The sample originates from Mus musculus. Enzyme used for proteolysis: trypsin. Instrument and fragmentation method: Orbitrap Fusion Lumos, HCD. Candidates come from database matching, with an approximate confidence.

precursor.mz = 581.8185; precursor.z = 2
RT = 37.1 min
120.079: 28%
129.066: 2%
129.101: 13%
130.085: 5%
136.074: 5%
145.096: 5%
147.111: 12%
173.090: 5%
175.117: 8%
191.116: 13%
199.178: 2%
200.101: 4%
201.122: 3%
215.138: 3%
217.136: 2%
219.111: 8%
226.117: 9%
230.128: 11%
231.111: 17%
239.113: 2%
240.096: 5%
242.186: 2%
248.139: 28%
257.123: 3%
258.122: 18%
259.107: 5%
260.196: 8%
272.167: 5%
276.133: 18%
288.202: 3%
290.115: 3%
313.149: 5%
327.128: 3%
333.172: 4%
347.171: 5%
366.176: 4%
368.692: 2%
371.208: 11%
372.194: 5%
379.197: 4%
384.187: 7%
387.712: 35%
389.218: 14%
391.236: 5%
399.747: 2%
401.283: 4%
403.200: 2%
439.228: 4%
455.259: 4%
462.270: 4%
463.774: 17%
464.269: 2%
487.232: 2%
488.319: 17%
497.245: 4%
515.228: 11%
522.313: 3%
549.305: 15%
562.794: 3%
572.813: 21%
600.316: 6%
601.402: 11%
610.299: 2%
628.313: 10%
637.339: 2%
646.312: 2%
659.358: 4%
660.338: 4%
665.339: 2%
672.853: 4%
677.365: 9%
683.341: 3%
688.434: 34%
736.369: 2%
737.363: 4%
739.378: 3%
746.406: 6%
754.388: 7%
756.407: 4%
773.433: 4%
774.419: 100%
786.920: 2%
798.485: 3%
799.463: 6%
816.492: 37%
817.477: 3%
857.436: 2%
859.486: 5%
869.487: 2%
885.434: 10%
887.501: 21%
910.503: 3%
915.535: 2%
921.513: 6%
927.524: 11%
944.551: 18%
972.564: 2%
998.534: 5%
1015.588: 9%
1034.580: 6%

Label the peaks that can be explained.
147.111 = y1 +K, 260.196 = y2 +L, 391.236 = y3 +M, 462.270 = y4 +A, 549.305 = y5 +S, 677.365 = y6 +Q, 774.419 = y7 +P, 387.712 = y7^2+, 887.501 = y8 +L, 1034.580 = y9 +F, 276.133 = b2 +QF, 389.218 = b3 +L, 129.101 = y1-H2O, 130.085 = y1-NH3, 242.186 = y2-H2O, 659.358 = y6-H2O, 660.338 = y6-NH3, 756.407 = y7-H2O, 379.197 = y7-NH3^2+, 869.487 = y8-H2O, 258.122 = b2-H2O, 259.107 = b2-NH3, 371.208 = b3-H2O, 372.194 = b3-NH3, 683.341 = b6-H2O, 754.388 = b7-H2O, 885.434 = b8-H2O, 248.139 = a2, 572.813 = precursor-H2O^2+, 226.117 = internal PQ, 290.115 = internal SAM, 313.149 = internal PQS, 384.187 = internal PQSA, 403.200 = internal SAML, 515.228 = internal PQSAM, 628.313 = internal PQSAML, 120.079 = imm F

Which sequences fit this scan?
QFLPQSAMLK
How sure: confident, 99%
Alternatives: nothing close

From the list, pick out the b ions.
b2 and b3.

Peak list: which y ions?
y1, y2, y3, y4, y5, y6, y7, y8 and y9.

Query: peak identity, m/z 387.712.
The signal at m/z 387.712 corresponds to y7^2+, namely the last 7 residues (PQSAMLK), charge 2+.

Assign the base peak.
m/z: 774.419 | Ion: y7 | Description: the last 7 residues (PQSAMLK), charge 1+